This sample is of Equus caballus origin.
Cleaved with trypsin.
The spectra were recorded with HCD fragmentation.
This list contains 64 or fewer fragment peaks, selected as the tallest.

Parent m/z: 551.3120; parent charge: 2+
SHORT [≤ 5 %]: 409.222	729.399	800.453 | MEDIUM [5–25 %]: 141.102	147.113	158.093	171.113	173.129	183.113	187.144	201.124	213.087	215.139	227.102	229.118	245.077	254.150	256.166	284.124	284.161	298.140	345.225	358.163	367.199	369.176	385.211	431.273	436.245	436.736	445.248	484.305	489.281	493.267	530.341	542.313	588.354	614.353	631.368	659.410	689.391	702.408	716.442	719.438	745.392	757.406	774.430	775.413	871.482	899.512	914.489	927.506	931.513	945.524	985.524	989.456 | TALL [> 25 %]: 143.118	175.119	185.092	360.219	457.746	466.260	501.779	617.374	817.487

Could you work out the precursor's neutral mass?
Take the m/z, subtract 1.00728, multiply what remains by 2, and you get 1100.609 Da.

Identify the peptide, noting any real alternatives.
VAPDAFRGLR (prob. 99%)

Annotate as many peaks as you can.
a2 143.118
y1-NH3 158.093
b2 171.113
y1 175.119
int PD-CO 185.092
int PD 213.087
int APD 284.124
y3 345.225
y6^2 360.219
y7-NH3^2 409.222
y8-NH3^2 457.746
y8^2 466.260
y4-NH3 484.305
y9-NH3^2 493.267
y9^2 501.779
prec-H2O^2 542.313
y5-NH3 631.368
y6-NH3 702.408
y6 719.438
b7 757.406
a9 899.512
y8-NH3 914.489
b9 927.506
y8 931.513
y9-NH3 985.524

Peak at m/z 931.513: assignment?
It is y8 at m/z 931.513: the last 8 residues (PDAFRGLR), charge 1+.

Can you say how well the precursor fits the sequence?
Error in ppm: +0.3 (calculated m/z 551.3118).